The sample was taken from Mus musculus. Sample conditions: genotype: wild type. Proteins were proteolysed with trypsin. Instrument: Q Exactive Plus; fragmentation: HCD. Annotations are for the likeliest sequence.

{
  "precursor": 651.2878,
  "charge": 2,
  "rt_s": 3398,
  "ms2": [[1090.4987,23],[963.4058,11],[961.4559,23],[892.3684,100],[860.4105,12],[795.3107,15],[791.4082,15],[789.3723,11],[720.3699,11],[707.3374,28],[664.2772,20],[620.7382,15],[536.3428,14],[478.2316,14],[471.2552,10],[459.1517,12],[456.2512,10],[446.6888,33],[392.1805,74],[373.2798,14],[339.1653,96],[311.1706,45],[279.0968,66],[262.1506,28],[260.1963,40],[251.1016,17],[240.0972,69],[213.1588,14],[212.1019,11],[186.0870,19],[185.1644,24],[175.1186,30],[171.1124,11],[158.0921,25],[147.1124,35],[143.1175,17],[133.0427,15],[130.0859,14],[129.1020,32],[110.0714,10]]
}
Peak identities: y1 at 147.1124 | y6 at 664.2772 | y7 at 795.3107 | y8 at 892.3684 | y8++ at 446.6888 | y9 at 963.4058 | b2 at 240.0972 | b3 at 339.1653 | y1-H2O at 129.1020 | y1-NH3 at 130.0859 | a2 at 212.1019 | a3 at 311.1706 | internal-VA-CO at 143.1175 | internal-VA at 171.1124 | internal-PMDD at 459.1517
Assignment: (pyro)-QQVAPMDDETGK
Confidence: 99%
Modifications: cyclisation to pyroglutamate on the N-terminus; Monoisotopic mass: 1300.5605 Da; Mass error: +0.4 ppm; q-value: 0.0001; Source protein: Spectrin alpha chain, non-erythrocytic 1 (Sptan1, P16546); Location: 958-969; Species: Mus musculus; Residues the ladder does not order: Q1-Q2, D7-G11